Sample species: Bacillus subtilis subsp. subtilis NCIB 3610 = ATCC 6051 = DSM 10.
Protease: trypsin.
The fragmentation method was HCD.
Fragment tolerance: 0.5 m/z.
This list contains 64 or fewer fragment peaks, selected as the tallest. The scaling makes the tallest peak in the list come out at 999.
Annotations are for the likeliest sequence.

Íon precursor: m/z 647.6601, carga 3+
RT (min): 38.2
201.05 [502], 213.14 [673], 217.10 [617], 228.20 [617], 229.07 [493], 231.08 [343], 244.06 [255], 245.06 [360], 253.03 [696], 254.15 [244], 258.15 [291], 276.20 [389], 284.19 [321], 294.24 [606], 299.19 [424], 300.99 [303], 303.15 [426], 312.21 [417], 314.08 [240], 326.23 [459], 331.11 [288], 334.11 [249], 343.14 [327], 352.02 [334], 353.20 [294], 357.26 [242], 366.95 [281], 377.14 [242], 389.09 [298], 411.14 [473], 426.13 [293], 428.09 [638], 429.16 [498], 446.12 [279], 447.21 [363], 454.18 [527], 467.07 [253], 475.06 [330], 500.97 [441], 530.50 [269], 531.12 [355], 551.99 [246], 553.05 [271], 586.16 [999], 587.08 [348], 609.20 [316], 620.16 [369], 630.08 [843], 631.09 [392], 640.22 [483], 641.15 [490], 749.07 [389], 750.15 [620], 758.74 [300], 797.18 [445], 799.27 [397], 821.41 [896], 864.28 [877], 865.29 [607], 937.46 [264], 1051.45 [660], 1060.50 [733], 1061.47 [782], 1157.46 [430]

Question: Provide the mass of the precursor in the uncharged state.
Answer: By the relation M = (m/z − 1.00728) × 3, M is 1939.958 Da.

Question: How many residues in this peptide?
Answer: It contains 18 residues.

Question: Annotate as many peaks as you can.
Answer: 303.15 -> y3 +GVK, 586.16 -> y6 +PAD, 864.28 -> y8 +DY, 1060.50 -> y10 +PV, 531.12 -> y10++, 299.19 -> b3 +VQA, 428.09 -> b4 +E, 640.22 -> b6 +PD, 377.14 -> b7++ +L, 228.20 -> b2 or y2-H2O, 587.08 -> y6 iso1, 865.29 -> y8 iso1

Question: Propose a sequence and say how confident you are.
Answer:
1) VQAEPDLQPVDYPADGVK - 0.99